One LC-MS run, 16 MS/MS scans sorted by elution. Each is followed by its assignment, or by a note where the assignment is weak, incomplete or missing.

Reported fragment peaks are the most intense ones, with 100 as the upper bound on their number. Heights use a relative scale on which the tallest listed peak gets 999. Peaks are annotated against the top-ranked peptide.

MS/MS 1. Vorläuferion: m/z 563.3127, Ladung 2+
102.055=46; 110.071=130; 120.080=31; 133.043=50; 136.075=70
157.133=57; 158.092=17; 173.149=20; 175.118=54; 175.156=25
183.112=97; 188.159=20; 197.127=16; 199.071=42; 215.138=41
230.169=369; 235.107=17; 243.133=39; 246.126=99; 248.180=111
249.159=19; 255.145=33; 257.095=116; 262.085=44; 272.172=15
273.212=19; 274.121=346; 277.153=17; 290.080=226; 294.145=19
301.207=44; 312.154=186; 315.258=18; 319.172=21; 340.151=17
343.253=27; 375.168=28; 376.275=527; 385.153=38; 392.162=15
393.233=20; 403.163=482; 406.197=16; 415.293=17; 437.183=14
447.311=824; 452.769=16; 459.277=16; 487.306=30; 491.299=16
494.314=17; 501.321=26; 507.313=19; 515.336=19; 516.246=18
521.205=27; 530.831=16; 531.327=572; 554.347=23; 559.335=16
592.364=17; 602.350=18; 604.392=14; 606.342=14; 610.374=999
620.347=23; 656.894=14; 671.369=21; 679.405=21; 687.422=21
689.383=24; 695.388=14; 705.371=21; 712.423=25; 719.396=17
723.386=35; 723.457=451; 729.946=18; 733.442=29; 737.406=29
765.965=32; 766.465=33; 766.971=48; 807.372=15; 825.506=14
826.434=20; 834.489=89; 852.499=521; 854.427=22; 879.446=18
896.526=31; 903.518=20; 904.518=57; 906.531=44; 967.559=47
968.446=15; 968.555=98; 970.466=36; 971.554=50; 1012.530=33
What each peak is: 376.275 y1 +K[TMT6plex]; 447.311 y2 +A; 610.374 y3 +Y; 723.457 y4 +L; 852.499 y5 +E; 1012.530 y6 +C[Carbamidomethyl]; 274.121 b2 +IC[Carbamidomethyl]; 403.163 b3 +E; 516.246 b4 +L; 592.364 y3-H2O; 834.489 y5-H2O; 385.153 b3-H2O; 246.126 a2; 375.168 a3; 215.138 internal EL-CO; 235.107 internal YA; 243.133 internal EL; 249.159 internal LY-CO; 262.085 internal C[Carbamidomethyl]E-CO; 277.153 internal LY; 290.080 internal C[Carbamidomethyl]E; 406.197 internal ELY; 102.055 imm E; 133.043 imm C(cam); 136.075 imm Y; 230.169 whole tag
Candidate peptides:
* IC[Carbamidomethyl]ELYAK[TMT6plex] 0.50
* LC[Carbamidomethyl]ELYAK[TMT6plex] 0.50
Leucine and isoleucine cannot be told apart here.

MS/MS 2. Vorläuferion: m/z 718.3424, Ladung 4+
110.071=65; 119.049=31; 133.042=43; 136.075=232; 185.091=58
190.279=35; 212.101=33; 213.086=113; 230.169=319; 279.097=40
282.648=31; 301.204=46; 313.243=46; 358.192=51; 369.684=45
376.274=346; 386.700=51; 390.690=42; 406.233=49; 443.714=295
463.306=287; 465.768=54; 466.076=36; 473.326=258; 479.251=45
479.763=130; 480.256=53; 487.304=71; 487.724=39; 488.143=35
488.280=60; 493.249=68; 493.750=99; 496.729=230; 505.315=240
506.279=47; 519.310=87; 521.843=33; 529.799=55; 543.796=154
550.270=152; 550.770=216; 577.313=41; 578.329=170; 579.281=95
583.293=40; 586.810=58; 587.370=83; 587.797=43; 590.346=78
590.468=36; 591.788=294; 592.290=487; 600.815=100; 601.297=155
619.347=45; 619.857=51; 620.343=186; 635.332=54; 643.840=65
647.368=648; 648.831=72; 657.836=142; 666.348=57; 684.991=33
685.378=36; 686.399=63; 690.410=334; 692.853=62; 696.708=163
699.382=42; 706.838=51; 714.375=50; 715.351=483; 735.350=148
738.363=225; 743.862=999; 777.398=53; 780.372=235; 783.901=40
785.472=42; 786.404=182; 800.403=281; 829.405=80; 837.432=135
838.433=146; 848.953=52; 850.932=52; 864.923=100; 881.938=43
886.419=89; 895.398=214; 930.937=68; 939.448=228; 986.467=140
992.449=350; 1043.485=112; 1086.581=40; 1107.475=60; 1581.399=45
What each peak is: 376.274 y1 +K[TMT6plex]; 505.315 y2 +E; 620.343 y3 +D; 780.372 y4 +C[Carbamidomethyl]; 390.690 y4++; 895.398 y5 +D; 992.449 y6 +P; 496.729 y6++; 1107.475 y7 +D; 301.204 b1 +[TMT6plex]-A; 406.233 b6++; 479.763 b7++ +F; 1086.581 b8 +Q; 543.796 b8++; 600.815 b9++ +N; 657.836 b10++ +N; 715.351 b11++ +D; 743.862 b12++ +G; 800.403 b13++ +L; 881.938 b14++ +Y; 939.448 b15++ +D; 487.304 y2-H2O; 487.724 y6-H2O++; 648.831 b10-H2O++; 706.838 b11-NH3++; 735.350 b12-NH3++; 930.937 b15-NH3++; 185.091 internal DP-CO; 213.086 internal DP; 279.097 internal YD; 488.143 internal DPDC[Carbamidomethyl]; 133.042 imm C(cam); 136.075 imm Y; 230.169 whole tag
Candidate peptides:
* [TMT6plex]-ARPEGAFQNNDGLYDPDC[Carbamidomethyl]DEK[TMT6plex] at M+1 0.99
Chemical formula: C116[13C]8H187N31[15N]2O43S; Intensity explained: 46%; Species: Felis catus; Order taken from the database: R2-A6

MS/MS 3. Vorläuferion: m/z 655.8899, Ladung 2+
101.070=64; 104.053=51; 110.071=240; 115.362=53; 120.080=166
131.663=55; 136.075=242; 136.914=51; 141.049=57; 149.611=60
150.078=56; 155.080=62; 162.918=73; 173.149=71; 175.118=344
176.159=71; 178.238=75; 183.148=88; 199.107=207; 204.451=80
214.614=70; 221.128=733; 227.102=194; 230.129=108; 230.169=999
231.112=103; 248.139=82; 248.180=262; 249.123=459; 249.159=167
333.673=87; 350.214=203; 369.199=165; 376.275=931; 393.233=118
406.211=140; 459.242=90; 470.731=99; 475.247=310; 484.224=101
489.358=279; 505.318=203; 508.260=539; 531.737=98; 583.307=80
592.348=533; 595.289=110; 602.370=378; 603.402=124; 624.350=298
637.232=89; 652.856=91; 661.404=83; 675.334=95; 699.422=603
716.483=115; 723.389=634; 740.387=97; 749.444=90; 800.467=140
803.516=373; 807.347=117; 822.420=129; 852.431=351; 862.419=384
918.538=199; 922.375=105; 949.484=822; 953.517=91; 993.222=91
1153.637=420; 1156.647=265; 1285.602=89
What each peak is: 376.275 y1 +K[TMT6plex]; 489.358 y2 +L; 603.402 y3 +N; 716.483 y4 +L; 803.516 y5 +S; 918.538 y6 +N[Deamidated]; 393.233 b1 +[TMT6plex]-Y; 508.260 b2 +N[Deamidated]; 595.289 b3 +S; 822.420 b5 +LN; 136.075 imm Y; 230.169 whole tag
Candidate peptides:
* [TMT6plex]-YN[Deamidated]SLNLK[TMT6plex] 0.99
Chemical formula: C54[13C]8H101N11[15N]2O17; Error: +0.4 ppm; Intensity explained: 26%; Species: Felis catus; Order taken from the database: none

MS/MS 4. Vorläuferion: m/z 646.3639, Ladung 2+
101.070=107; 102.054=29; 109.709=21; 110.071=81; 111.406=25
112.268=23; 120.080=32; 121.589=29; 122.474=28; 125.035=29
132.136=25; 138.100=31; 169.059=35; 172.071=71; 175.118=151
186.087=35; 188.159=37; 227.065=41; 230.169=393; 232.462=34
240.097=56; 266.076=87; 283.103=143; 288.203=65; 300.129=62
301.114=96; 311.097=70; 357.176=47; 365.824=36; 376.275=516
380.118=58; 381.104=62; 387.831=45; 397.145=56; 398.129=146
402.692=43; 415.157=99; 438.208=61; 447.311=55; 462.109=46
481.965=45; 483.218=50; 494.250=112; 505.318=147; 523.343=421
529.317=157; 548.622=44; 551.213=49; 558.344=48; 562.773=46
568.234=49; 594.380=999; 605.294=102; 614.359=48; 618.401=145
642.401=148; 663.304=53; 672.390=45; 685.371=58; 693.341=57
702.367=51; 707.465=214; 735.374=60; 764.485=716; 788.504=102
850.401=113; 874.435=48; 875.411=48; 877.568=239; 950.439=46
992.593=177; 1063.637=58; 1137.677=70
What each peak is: 376.275 y1 +K[TMT6plex]; 523.343 y2 +F; 594.380 y3 +A; 707.465 y4 +I; 764.485 y5 +G; 877.568 y6 +L; 992.593 y7 +D; 172.071 b2 +NG; 300.129 b3 +Q; 415.157 b4 +D; 283.103 b3-NH3; 397.145 b4-H2O; 398.129 b4-NH3; 568.234 b6-NH3; 186.087 internal GQ; 301.114 internal GQD; 357.176 internal QDL; 101.070 imm Q; 120.080 imm F; 230.169 whole tag
Candidate peptides:
* NGQDLGIAFK[TMT6plex] 0.99
Chemical formula: C55[13C]4H95N14[15N]O17; Error: -0.2 ppm; Intensity explained: 59%; Species: Felis catus; Order taken from the database: N1-G2

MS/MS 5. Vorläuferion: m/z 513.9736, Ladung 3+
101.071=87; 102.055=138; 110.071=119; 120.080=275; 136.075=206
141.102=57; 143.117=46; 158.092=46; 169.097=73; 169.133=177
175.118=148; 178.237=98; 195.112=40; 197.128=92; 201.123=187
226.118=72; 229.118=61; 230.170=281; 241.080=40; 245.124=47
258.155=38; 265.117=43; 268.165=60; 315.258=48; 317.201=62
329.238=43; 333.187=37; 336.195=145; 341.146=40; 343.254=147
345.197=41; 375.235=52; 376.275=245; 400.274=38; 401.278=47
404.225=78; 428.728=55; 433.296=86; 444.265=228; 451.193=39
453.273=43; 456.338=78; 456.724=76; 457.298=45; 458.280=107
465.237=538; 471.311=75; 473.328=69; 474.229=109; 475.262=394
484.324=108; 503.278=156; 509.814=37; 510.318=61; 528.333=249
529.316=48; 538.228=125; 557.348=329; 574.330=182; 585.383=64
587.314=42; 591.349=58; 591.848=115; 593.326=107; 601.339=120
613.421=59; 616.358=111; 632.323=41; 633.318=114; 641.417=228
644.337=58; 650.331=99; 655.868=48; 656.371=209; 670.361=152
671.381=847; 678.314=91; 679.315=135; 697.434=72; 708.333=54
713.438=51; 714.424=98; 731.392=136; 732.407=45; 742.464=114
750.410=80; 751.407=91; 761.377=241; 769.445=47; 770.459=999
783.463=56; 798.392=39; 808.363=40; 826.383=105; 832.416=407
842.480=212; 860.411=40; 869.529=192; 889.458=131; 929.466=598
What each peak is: 175.118 y1 +R; 484.324 y4 +VLP; 697.434 y7 +GGV; 343.254 b1 +[TMT6plex]-I; 456.338 b2 +L; 585.383 b3 +E; 713.438 b4 +Q; 842.480 b5 +E; 158.092 y1-NH3; 315.258 a1; 101.071 imm Q; 102.055 imm E; 230.170 whole tag
Candidate peptides:
* [TMT6plex]-ILEQEGGVVLPR at M+1 0.45
* none of these 0.55

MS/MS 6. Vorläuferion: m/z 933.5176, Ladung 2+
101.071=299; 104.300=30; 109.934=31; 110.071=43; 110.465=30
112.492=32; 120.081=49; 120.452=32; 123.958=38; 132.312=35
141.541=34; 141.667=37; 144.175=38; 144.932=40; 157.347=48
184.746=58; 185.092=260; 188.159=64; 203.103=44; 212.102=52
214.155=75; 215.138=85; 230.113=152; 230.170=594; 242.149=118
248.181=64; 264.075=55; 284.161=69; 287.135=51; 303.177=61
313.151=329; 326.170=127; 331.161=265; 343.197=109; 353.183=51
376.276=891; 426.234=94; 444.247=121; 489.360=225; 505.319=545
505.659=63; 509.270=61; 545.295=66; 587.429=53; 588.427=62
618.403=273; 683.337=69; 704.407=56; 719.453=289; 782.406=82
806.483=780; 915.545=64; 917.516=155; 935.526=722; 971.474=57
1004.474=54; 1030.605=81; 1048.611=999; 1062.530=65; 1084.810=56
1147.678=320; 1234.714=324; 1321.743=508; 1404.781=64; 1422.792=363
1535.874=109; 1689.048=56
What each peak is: 376.276 y1 +K[TMT6plex]; 505.319 y2 +E; 618.403 y3 +L; 719.453 y4 +T; 806.483 y5 +S; 935.526 y6 +E; 1048.611 y7 +L; 1147.678 y8 +V; 1234.714 y9 +S; 1321.743 y10 +S; 1422.792 y11 +T; 1535.874 y12 +L; 203.103 b2 +TT; 331.161 b3 +Q; 444.247 b4 +L; 545.295 b5 +T; 917.516 y6-H2O; 1030.605 y7-H2O; 1404.781 y11-H2O; 185.092 b2-H2O; 313.151 b3-H2O; 426.234 b4-H2O; 212.102 internal TQ-H2O; 214.155 internal QL-CO; 215.138 internal LT; 230.113 internal TQ; 242.149 internal QL; 343.197 internal TQL; 101.071 imm Q; 230.170 whole tag
Candidate peptides:
* TTQLTSSVLESTLEK[TMT6plex] 0.99
Chemical formula: C77[13C]4H141N18[15N]O30; Error: +0.5 ppm; Intensity explained: 81%; Species: Felis catus; Order taken from the database: none

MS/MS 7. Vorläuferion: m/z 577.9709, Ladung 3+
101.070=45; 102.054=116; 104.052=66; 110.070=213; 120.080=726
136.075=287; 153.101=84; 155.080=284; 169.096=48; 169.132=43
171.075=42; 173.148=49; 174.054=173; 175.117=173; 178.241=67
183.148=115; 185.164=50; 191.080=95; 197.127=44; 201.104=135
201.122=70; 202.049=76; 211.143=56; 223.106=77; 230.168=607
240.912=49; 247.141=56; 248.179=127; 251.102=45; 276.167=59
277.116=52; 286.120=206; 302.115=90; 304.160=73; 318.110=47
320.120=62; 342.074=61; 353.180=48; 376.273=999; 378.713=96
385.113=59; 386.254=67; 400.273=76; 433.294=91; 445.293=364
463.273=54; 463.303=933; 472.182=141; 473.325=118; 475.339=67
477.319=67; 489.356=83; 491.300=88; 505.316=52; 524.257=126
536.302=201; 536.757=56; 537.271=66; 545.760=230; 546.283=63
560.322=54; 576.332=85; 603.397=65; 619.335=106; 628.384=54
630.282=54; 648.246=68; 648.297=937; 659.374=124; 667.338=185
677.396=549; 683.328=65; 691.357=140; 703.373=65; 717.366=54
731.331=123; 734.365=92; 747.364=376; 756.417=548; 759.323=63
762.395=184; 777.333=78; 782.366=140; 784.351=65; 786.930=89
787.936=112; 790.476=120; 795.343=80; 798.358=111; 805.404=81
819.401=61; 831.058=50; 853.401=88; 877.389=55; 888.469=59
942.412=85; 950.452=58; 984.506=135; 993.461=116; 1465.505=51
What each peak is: 175.117 y1 +R; 304.160 y2 +E; 546.283 y4 +IE; 659.374 y5 +L; 756.417 y6 +P; 378.713 y6++; 984.506 y8 +PM; 648.297 b4; 747.364 b5 +V; 630.282 b4-H2O; 102.054 imm E; 104.052 imm M; 230.168 whole tag
Candidate peptides:
* [TMT6plex]-SDTDVPMPLIEER at M+1 0.90
Chemical formula: C71[13C]4H124N17[15N]O26S; Intensity explained: 23%; Species: Felis catus; Order taken from the database: S1-D4, P6-M7, I10-E11

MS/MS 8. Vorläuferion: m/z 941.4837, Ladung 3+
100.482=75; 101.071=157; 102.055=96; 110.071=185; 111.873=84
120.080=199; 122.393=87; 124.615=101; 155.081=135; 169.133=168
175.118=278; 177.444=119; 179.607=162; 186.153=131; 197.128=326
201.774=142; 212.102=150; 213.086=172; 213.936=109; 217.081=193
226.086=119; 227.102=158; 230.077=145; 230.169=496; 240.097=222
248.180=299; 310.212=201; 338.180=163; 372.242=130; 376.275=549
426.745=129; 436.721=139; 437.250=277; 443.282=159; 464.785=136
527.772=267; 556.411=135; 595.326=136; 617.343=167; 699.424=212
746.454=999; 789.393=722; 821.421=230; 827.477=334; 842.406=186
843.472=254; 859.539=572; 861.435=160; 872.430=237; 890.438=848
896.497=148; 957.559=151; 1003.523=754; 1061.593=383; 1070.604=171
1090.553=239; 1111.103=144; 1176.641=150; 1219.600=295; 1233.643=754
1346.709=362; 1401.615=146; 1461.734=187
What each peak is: 175.118 y1 +R; 338.180 y2 +Y; 437.250 y3 +V; 746.454 y6 +PVI; 859.539 y7 +I; 1061.593 y9 +SD; 1233.643 y11 +GD; 372.242 b2 +[TMT6plex]-AA; 443.282 b3 +A; 617.343 b5 +SS; 789.393 b7 +GD; 890.438 b8 +T; 1003.523 b9 +L; 1090.553 b10 +S; 1219.600 b11 +E; 872.430 b8-H2O; 169.133 internal PV-CO; 197.128 internal PV; 217.081 internal DT; 310.212 internal IPV; 101.071 imm Q; 102.055 imm E; 230.169 whole tag
Candidate peptides:
* [TMT6plex]-AAASSGDTLSEQQLGDSDIPVIVYR at M+1 0.95
Chemical formula: C118[13C]4H198N31[15N]O44; Intensity explained: 55%; Species: Felis catus; Order taken from the database: A1-A2, G6-D7, Q12-L14, G15-D16, S17-D18, P20-I22

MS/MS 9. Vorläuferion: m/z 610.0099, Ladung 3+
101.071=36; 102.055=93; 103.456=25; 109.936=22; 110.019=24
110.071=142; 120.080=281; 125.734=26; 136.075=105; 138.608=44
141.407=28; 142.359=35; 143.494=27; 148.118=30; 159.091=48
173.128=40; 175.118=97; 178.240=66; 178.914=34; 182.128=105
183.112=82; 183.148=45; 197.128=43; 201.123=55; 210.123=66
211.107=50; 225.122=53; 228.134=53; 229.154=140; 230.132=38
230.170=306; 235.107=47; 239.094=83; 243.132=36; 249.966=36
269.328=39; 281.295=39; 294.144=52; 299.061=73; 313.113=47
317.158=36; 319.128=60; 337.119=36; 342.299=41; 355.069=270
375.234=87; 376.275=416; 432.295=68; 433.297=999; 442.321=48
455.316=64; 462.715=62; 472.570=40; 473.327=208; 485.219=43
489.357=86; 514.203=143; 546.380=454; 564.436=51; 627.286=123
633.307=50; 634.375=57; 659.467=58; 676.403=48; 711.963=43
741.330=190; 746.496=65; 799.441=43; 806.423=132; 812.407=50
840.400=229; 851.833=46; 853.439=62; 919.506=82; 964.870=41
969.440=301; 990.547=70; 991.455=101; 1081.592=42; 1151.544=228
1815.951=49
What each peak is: 376.275 y1 +K[TMT6plex]; 433.297 y2 +G; 546.380 y3 +L; 659.467 y4 +L; 746.496 y5 +S; 514.203 b4; 627.286 b5 +I; 741.330 b6 +N; 840.400 b7 +V; 969.440 b8 +E; 485.219 b8++; 1151.544 b10-H2O; 633.307 b11-NH3++; 235.107 a2; 812.407 a7; 173.128 internal LS-CO; 183.112 internal LS-H2O; 201.123 internal LS; 225.122 internal EL-H2O; 228.134 internal IN; 243.132 internal EL; 102.055 imm E; 110.071 imm H; 120.080 imm F; 230.170 whole tag
Candidate peptides:
* DFNHINVELSLLGK[TMT6plex] 0.99
Chemical formula: C80[13C]4H135N20[15N]O24; Error: -0.8 ppm; Intensity explained: 57%; Species: Felis catus; Order taken from the database: D1-H4

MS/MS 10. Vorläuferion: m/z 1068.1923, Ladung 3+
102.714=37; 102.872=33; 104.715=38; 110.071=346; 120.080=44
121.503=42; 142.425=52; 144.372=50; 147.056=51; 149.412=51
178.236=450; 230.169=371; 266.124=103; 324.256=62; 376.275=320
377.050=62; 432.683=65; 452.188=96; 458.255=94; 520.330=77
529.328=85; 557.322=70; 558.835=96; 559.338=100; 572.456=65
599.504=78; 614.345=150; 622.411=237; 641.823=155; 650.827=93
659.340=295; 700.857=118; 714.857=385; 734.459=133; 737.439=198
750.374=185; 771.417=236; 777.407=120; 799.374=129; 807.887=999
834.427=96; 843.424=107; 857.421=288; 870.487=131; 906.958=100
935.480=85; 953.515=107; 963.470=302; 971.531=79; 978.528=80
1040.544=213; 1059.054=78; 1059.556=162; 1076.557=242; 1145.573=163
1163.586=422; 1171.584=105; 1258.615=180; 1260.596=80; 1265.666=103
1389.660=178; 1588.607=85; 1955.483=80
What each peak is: 376.275 y1 +K[TMT6plex]; 622.411 y3 +FV; 737.439 y4 +D; 953.515 y6 +TD; 1040.544 y7 +S; 1171.584 y8 +M; 1258.615 y9 +S; 458.255 b3 +[TMT6plex]-GGN; 557.322 b4 +V; 614.345 b5 +G; 777.407 b6 +Y; 834.427 b7 +G; 963.470 b8 +E; 529.328 a4; 935.480 a8; 452.188 internal HQAD; 110.071 imm H; 120.080 imm F; 230.169 whole tag
Candidate peptides:
* [TMT6plex]-GGNVGYGEPSHQADVVM[Oxidation]SMSTDDFVK[TMT6plex] at M+1 0.45
* [TMT6plex]-GGNVGYGEP[Oxidation]SHQADVVMSMSTDDFVK[TMT6plex] at M+1 0.40
* none of these 0.15
Same sequence; the site is what is uncertain.
Species: Felis catus

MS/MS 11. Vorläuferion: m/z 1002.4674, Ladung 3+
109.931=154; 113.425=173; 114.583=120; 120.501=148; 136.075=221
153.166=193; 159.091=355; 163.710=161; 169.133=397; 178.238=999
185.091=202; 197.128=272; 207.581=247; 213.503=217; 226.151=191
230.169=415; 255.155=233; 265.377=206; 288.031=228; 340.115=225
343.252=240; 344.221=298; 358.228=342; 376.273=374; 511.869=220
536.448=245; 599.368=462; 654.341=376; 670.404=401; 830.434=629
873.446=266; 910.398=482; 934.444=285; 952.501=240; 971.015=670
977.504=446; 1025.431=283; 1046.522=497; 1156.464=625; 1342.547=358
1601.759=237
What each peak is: 910.398 y8; 1025.431 y9 +D; 1156.464 y10 +M; 1342.547 y11 +W; 358.228 b1 +[TMT6plex]-Q; 599.368 b3 +LQ; 670.404 b4 +A; 830.434 b5 +C[Carbamidomethyl]; 977.504 b6 +F; 1046.522 b7-H2O; 159.091 imm W; 230.169 whole tag
Candidate peptides:
* [TMT6plex]-QLQAC[Carbamidomethyl]FSISDSPVWMDSSTTAQC[Carbamidomethyl]R at M+1 0.90
Chemical formula: C123[13C]4H199N34[15N]O43S3; Intensity explained: 40%; Species: Felis catus; Order taken from the database: L2-Q3, S7-V13, S17-R24

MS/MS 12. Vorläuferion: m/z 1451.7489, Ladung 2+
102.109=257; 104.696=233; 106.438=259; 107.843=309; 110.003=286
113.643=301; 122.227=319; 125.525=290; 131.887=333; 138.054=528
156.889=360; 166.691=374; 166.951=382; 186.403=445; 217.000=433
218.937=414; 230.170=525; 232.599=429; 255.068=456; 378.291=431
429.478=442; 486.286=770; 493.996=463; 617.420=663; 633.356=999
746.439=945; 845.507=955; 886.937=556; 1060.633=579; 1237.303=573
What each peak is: 617.420 y3 +LQK[TMT6plex]; 1060.633 y7; 486.286 b2 +[TMT6plex]-QQ; 633.356 b3 +F; 746.439 b4 +L; 845.507 b5 +V; 230.170 whole tag
Candidate peptides:
* [TMT6plex]-QQFLVYC[Carbamidomethyl]EIDGSGN[Deamidated]GWTVLQK[TMT6plex] at M+1 0.70
* none of these 0.30

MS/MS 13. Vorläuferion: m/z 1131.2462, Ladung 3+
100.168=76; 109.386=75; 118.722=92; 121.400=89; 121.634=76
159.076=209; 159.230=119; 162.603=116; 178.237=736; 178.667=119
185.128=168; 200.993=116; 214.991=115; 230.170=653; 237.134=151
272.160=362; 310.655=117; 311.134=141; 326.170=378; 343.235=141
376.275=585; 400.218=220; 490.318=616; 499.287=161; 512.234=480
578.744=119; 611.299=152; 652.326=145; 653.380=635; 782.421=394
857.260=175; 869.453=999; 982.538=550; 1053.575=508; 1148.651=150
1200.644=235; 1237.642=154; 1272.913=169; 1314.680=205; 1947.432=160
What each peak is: 376.275 y1 +K[TMT6plex]; 490.318 y2 +N; 653.380 y3 +Y; 782.421 y4 +E; 869.453 y5 +S; 982.538 y6 +L; 1053.575 y7 +A; 1200.644 y8 +F; 1314.680 y9 +N; 159.076 b2 +SA; 272.160 b3 +L; 499.287 b6 +VGA; 185.128 internal AL; 326.170 internal PLD; 512.234 internal PLDAD; 611.299 internal PLDADV; 230.170 whole tag
Candidate peptides:
* SALVGAPLDADVNEEGVQQALNFALSEYNK[TMT6plex] 0.90
Chemical formula: C146[13C]4H236N37[15N]O51; Error: +0.6 ppm; Intensity explained: 67%; Species: Felis catus; Order taken from the database: S1-A2, V4-A6, P7-L21

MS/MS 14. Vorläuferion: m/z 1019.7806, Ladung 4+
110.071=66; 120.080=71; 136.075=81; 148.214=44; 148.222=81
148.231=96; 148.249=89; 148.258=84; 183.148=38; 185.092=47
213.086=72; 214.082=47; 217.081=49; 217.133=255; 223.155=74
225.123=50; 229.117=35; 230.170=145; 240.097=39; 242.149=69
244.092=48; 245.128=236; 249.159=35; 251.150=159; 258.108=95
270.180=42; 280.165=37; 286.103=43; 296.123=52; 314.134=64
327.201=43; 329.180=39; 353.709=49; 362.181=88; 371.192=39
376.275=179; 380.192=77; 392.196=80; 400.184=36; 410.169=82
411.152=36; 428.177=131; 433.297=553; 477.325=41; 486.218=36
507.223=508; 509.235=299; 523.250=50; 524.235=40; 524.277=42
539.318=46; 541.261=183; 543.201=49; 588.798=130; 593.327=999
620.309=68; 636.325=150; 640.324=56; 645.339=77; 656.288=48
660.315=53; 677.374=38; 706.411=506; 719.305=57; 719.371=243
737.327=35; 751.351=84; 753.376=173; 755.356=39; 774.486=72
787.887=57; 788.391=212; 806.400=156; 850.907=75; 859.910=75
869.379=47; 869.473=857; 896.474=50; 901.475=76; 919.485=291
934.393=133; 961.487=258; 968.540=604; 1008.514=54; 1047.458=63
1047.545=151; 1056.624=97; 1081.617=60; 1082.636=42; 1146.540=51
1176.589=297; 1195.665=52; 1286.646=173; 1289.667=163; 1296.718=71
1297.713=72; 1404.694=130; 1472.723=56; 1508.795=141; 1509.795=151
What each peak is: 376.275 y1 +K[TMT6plex]; 433.297 y2 +G; 593.327 y3 +C[Carbamidomethyl]; 706.411 y4 +L; 353.709 y4++; 869.473 y5 +Y; 968.540 y6 +V; 1081.617 y7 +I; 1195.665 y8 +N; 1296.718 y9 +T; 1508.795 y11 +PD; 251.150 b2 +HL; 380.192 b3 +E; 509.235 b4 +E; 719.371 b6 +PL; 806.400 b7 +S; 919.485 b8 +L; 1047.545 b9 +Q; 524.277 b9++; 1176.589 b10 +E; 588.798 b10++; 1289.667 b11 +L; 645.339 b11++; 1404.694 b12 +D; 753.376 b13++ +T; 362.181 b3-H2O; 788.391 b7-H2O; 901.475 b8-H2O; 787.887 b14-H2O++; 859.910 b16-H2O++; 223.155 a2; 185.092 internal DP-CO; 213.086 internal DP; 217.081 internal DT; 217.133 internal PF-CO; 229.117 internal LD; 240.097 internal QE-H2O; 242.149 internal LQ; 245.128 internal PF; 258.108 internal QE; 270.180 internal GVL; 296.123 internal PDT-H2O; 314.134 internal PDT; 327.201 internal NIV; 329.180 internal SLQ; 371.192 internal LQE; 392.196 internal PFF; 410.169 internal FFD; 428.177 internal PDTN; 486.218 internal QELD; 507.223 internal PFFD; 539.318 internal PLSLQ; 541.261 internal PDTNI; 640.324 internal PDTNIV; 719.305 internal PFFDPD; 110.071 imm H; 120.080 imm F; 136.075 imm Y; 230.170 whole tag; 1297.713 y9 iso1; 1509.795 y11 iso1
Candidate peptides:
* HLEEPLSLQELDTSSGVLLPFFDPDTNIVYLC[Carbamidomethyl]GK[TMT6plex] 0.90
Chemical formula: C182[13C]4H288N41[15N]O58S; Error: +5.6 ppm; Intensity explained: 79%; Species: Felis catus; Order taken from the database: H1-L2, P5-L6, S14-D23, P24-D25

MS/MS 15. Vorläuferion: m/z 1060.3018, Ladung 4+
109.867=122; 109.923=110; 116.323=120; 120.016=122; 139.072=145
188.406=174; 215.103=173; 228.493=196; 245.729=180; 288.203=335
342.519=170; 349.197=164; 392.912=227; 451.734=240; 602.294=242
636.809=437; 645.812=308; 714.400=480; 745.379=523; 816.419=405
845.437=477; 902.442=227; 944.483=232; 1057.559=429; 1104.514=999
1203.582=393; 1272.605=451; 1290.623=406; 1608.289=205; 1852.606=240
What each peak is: 288.203 y2 +LR; 745.379 y7; 816.419 y8 +A; 944.483 y9 +Q; 1057.559 y10 +L; 714.400 b4; 845.437 b5 +M; 1104.514 b8 +GSD; 1203.582 b9 +V; 1290.623 b10 +S; 1272.605 b10-H2O; 215.103 internal DV
Candidate peptides:
* [TMT6plex]-ELQNMGSDVSLEVVDN[Deamidated]GLLALQGPTAAQVLQAGVADDLR at M+1 0.80
* none of these 0.20

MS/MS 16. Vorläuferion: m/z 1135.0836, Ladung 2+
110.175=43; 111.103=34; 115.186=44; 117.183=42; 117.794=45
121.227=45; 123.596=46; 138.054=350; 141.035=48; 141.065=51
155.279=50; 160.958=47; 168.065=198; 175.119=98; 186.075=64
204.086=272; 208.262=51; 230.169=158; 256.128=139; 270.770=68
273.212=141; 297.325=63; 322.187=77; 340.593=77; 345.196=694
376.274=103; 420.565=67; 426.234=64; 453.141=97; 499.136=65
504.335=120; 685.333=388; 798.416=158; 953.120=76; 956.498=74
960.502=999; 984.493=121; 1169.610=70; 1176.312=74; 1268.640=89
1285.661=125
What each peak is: 175.119 y1 +R; 322.187 y2 +F; 960.502 y8; 1285.661 y11 +PLD; 345.196 b1 +[TMT6plex]-N[Deamidated]; 685.333 b5; 798.416 b6 +I; 984.493 b7 +W; 1268.640 y11-NH3; 956.498 a7; 230.169 whole tag
Candidate peptides:
* [TMT6plex]-N[Deamidated]GPADIWPLDPLNGAWFR 0.90
Chemical formula: C104[13C]4H154N25[15N]O28; Error: -0.2 ppm; Intensity explained: 53%; Species: Felis catus; Order taken from the database: G2-D5, P8-D10, P11-W16

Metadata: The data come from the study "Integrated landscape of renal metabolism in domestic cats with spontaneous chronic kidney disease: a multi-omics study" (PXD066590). Species: Felis catus. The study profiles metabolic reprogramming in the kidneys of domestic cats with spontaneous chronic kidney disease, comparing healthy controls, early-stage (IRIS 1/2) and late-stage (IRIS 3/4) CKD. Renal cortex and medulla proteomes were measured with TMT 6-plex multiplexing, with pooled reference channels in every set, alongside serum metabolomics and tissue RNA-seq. Recorded for this sample: material: kidney cortex. The protease used was trypsin. Tandem mass spectra were obtained on Orbitrap Fusion Lumos.